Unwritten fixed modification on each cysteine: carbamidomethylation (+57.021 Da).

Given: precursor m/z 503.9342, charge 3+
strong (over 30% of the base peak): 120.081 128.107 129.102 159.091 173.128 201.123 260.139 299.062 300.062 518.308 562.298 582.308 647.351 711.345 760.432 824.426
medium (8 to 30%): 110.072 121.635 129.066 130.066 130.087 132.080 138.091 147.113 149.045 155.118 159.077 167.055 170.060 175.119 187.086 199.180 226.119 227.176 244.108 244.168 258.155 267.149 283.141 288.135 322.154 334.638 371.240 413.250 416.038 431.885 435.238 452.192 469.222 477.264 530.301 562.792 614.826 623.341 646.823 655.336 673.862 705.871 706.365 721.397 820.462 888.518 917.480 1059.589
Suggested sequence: VTWGNKIEFLM[Oxidation]R
Probability: 99%
Modifications: oxidation on M11
Theoretical neutral mass: 1508.7810 Da
Intensity explained: 56%
Backbone bonds with an ion: 9 of 11
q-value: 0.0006
Protein match: linoleate 8R-lipoxygenase (ASPBRDRAFT_127895, A0A1L9UH05)
Protein's organism: Aspergillus brasiliensis
Precursor neutral mass: 1508.781 Da
Fragment annotation: y1 +R (175.119) | y2 +M[Oxidation] (322.154) | y3 +L (435.238) | y4 +F (582.308) | y5 +E (711.345) | y6 +I (824.426) | y9^2+ +GNK (562.298) | y10^2+ +W (655.336) | y11^2+ +T (705.871) | b2 +VT (201.123) | y2-CH4SO (258.155) | y3-CH4SO (371.240) | y4-CH4SO (518.308) | y4-NH3^2+ (283.141) | y5-CH4SO (647.351) | y6-CH4SO (760.432) | y9-CH4SO (1059.589) | y9-CH4SO^2+ (530.301) | y10-CH4SO^2+ (623.341) | y10-NH3^2+ (646.823) | y11-CH4SO^2+ (673.862) | a2 (173.128) | int(GNKI) (413.250) | F immonium (120.081) | W immonium (159.091)

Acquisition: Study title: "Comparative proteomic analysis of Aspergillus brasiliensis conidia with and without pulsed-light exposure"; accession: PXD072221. This one is from Aspergillus brasiliensis CBS 101740. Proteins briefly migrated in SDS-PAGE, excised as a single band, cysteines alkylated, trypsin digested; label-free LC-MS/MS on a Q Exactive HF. Conditions of this sample: strain: CBS 101740; material: conidia; treatment: pulsed light; dose: 1.24 J/cm2. Proteolysis was carried out with trypsin. The instrument used was Q Exactive HF.